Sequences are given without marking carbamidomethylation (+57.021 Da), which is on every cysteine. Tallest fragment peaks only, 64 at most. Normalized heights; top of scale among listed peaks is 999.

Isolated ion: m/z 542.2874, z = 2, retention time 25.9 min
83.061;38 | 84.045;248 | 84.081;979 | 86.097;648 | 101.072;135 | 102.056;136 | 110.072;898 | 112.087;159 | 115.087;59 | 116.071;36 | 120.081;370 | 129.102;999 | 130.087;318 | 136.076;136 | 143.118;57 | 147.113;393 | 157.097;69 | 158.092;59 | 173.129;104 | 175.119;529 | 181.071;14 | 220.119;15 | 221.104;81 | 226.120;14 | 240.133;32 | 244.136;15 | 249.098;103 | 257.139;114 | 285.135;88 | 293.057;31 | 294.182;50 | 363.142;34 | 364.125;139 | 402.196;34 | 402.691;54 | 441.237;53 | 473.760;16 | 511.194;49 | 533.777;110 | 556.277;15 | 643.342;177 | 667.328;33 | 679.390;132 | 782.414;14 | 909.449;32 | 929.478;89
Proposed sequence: HFRPELER
Conf.: 95%
Modifications: none | Formula: C48H74N16O13 | Theoretical neutral mass: 1082.5621 Da | Precursor mass error: -1.7 ppm | Matched intensity: 48% | Protein match: NADH dehydrogenase [ubiquinone] flavoprotein 1, mitochondrial (At5g08530, Q9FNN5) | Neutral mass: 1082.560 Da | Residues whose order the peaks leave open: P4-E5, L6-E7
Peak annotations: 110.07: imm. H, 86.10: imm. L/I, 175.12: y1+, 120.08: imm. F, 84.05: imm. E-H2O, 643.34: y5+, 112.09: imm. R-NH3, 102.06: imm. E, 257.14: a2+, 533.78: p-NH3++, 929.48: y7-NH3+, 285.14: b2+, 158.09: y1-NH3+, 441.24: b3+, 667.33: b5+, 909.45: b7+, 473.76: y7++, 782.41: y6-NH3+

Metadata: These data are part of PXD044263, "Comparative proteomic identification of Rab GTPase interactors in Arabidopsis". Species: Arabidopsis thaliana. Experimental condition: strain: Col-0; material: roots; treatment: naphthyl acetic acid; dose: 5 µM; time: 3 days after treatment (17 days growth); medium: 0.3x Murashige and Skoog, 1% sucrose, liquid; extract: anti-GFP co-immunoprecipitation of crosslinked microsomes. The sample was digested using trypsin. Analysis was carried out on Q Exactive.